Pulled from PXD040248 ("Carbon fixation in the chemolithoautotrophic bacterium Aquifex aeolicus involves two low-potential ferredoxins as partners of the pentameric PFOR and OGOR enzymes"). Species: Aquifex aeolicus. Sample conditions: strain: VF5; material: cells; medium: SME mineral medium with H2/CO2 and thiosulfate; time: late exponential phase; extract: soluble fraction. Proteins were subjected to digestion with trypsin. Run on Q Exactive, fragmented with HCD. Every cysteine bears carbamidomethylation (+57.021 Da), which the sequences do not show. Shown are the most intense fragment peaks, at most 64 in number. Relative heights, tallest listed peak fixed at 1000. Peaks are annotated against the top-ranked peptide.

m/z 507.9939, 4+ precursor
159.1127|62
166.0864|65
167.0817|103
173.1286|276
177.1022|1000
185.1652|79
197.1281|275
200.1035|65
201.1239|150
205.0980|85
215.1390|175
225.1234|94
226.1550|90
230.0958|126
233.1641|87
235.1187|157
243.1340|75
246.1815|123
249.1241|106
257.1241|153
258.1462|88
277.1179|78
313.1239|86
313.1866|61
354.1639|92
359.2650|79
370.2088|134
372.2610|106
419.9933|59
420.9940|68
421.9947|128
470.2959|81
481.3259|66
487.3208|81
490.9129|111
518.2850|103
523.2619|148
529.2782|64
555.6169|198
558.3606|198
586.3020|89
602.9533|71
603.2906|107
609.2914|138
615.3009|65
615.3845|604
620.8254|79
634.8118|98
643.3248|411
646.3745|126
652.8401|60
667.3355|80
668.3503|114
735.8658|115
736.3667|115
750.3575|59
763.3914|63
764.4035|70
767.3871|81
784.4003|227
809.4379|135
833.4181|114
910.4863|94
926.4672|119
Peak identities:
- 518.29: y4
- 646.37: y5
- 809.44: y6
- 910.49: y7
- 529.28: y8++
- 667.34: y10++
- 735.87: y11++
- 490.91: y11+++
- 784.40: y12++
- 523.26: y12+++
- 555.62: y13+++
- 205.10: b2
- 258.15: y2-H2O
- 177.10: a2
- 736.37: y11++ iso1
First choice: GFCPPHFEFTYKELEK
Estimated confidence: 99%
Next best: none close
Monoisotopic mass: 2027.9451 Da | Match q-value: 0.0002 | Protein: Quinolinate synthase (nadA, O67730) | Species: Aquifex aeolicus | Neutral mass: 2027.946 Da | Order not fixed by the main ion series: G1-F2, F7-E8, E13-K16